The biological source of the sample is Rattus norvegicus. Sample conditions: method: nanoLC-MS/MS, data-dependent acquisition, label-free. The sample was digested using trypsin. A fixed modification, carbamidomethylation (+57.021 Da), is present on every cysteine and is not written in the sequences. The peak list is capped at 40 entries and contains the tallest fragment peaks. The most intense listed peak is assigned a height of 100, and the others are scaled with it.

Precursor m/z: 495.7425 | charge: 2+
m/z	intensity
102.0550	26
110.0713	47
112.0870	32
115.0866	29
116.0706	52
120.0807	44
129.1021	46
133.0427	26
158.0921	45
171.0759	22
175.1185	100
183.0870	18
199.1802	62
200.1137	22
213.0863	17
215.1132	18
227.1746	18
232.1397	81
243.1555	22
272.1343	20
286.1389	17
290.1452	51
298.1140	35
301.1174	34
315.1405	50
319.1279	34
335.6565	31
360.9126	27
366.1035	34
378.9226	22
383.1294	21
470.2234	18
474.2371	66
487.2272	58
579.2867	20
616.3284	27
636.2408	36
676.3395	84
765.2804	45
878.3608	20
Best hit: (carb)-RDPAFEGR, 0.90
PTMs: carbamylation on the N-terminus; Error: +2.6 ppm; Matched intensity: 46%; Measured neutral mass: 989.470 Da
What each peak is: immonium E = 102.0550, immonium R-17 = 112.0870, immonium F = 120.0807, y1-17 = 158.0921, y1 = 175.1185, b1 = 200.1137, internal DP = 213.0863, y2-17 = 215.1132, y2 = 232.1397, y5^2 = 290.1452, b2-17 = 298.1140, b2 = 315.1405, prec-17^2 = 487.2272, y5 = 579.2867, y6 = 676.3395